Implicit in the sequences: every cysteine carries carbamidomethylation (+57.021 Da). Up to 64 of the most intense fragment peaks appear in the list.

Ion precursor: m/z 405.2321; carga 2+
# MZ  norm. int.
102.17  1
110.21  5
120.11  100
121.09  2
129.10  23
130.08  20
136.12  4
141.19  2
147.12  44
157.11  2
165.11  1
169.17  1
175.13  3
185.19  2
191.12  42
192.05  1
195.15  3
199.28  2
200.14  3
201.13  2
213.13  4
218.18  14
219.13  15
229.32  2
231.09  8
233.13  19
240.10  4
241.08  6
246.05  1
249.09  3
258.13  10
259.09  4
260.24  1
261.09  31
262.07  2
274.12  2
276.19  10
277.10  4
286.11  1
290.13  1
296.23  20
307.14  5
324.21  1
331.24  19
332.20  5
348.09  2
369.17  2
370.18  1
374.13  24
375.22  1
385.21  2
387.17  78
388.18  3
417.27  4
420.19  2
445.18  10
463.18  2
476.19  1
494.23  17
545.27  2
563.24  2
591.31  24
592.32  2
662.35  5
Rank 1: FAPYLAK - high, 99%
PTMs: none | Chemical formula: C41H60N8O9 | Theoretical neutral mass: 808.4483 Da | Mass error: +1.6 ppm | Share of listed intensity explained: 36% | Bond coverage: 6 of 6 | Measured neutral mass: 808.450 Da
Peak assignments:
y1+ +K: 147.12
y2+ +A: 218.18
y3+ +L: 331.24
y4+ +Y: 494.23
y5+ +P: 591.31
y5++: 296.23
y6+ +A: 662.35
b2+ +FA: 219.13
y1-H2O+: 129.10
y2-H2O+: 200.14
a2+: 191.12
imm Y: 136.12

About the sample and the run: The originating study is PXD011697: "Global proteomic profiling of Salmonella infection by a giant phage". Sampled organism(s): Salmonella phage SPN3US. The sample: material: cells; medium: M9CA medium with glucose. The protein sample was treated with trypsin for digestion. Recorded on Orbitrap Fusion Lumos. MS2 resolution: low (0.5 m/z tolerance).